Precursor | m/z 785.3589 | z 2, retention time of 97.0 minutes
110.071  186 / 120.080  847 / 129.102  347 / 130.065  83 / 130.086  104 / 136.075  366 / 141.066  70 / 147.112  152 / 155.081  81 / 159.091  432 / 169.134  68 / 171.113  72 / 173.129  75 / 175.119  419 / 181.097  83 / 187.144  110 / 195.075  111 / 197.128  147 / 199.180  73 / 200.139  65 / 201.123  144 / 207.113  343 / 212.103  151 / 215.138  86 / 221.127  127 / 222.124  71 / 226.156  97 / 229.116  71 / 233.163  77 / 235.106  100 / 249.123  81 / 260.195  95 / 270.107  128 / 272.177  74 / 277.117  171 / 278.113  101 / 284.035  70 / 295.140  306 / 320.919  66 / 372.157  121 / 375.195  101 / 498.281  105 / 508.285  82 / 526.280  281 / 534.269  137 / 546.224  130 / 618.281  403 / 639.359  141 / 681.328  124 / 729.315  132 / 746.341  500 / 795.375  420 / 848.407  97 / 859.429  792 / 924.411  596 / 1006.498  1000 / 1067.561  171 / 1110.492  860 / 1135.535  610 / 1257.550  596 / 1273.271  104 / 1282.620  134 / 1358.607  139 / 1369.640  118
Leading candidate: NPTFWENFSSGQR
Estimated probability: 0.99
Modified residues: none | Elemental formula: C70H96N20O22 | Calculated mass: 1568.7008 Da | Intensity explained: 36% | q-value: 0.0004 | Protein: G-protein coupled receptors family 1 profile domain-containing protein (MEDL_31165, A0A8S3SDB2) | Neutral mass: 1568.703 Da | Stretches of unproven order: N1-P2, S9-Q12
Annotation: imm F (120.08) | imm W (159.09) | y1 (175.12) | b2-NH3 (195.08) | b2 (212.10) | b3-H2O (295.14) | y5 (534.27) | y6 (681.33) | y7 (795.38) | y8 (924.41) | y9 (1110.49) | y10 (1257.55) | y11 (1358.61)

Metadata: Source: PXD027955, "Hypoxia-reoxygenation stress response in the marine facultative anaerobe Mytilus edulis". Sample source (organism): Mytilus edulis. Sample conditions: material: digestive gland mitochondria; extract: phosphoprotein enrichment; treatment: hypoxia-reoxygenation (10 min anoxia, 15 min reoxygenation). The enzyme used for digestion was trypsin. Instrument used: Q Exactive.